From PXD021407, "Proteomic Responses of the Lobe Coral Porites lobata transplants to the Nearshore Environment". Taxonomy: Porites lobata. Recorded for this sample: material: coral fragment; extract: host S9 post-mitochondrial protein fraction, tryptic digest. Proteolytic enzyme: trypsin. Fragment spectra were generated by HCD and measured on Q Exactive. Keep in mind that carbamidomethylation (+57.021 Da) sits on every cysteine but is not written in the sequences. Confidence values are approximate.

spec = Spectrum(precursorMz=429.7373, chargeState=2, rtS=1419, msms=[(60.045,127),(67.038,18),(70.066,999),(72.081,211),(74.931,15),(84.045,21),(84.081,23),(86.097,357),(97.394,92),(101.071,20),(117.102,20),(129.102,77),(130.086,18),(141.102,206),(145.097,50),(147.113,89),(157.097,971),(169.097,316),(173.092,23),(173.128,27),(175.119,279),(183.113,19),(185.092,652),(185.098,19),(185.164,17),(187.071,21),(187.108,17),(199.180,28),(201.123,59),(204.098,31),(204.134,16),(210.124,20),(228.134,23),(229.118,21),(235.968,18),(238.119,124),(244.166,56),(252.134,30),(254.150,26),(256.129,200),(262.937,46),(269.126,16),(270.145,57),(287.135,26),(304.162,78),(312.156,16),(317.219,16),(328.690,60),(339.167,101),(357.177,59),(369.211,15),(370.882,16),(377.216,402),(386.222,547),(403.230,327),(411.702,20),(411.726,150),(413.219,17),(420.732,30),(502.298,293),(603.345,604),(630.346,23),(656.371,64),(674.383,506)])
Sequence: SPATVVER 0.99
Mods: none; Theoretical neutral mass: 857.4607 Da; Precursor mass error: -0.7 ppm; Neutral mass: 857.460 Da
Interpreted peaks:
| m/z | ion |
|---|---|
| 60.045 | a1 |
| 70.066 | immonium P |
| 72.081 | immonium V |
| 84.045 | immonium E-18 |
| 141.102 | internal PA-28 |
| 145.097 | internal AT-28 |
| 157.097 | a2 |
| 169.097 | internal PA |
| 173.092 | internal AT |
| 173.128 | internal TV-28 |
| 175.119 | y1 |
| 183.113 | internal TV-18 |
| 185.092 | b2 |
| 201.123 | internal TV |
| 228.134 | a3 |
| 229.118 | internal VE |
| 238.119 | b3-18 |
| 252.134 | internal PAT-18 |
| 256.129 | b3 |
| 270.145 | internal PAT |
| 287.135 | y2-17 |
| 304.162 | y2 |
| 328.690 | y6-18(2+) |
| 339.167 | b4-18 |
| 357.177 | b4 |
| 369.211 | internal PATV |
| 377.216 | y7-18(2+) |
| 386.222 | y7(2+) |
| 403.230 | y3 |
| 420.732 | p-18(2+) |
| 502.298 | y4 |
| 603.345 | y5 |
| 656.371 | y6-18 |
| 674.383 | y6 |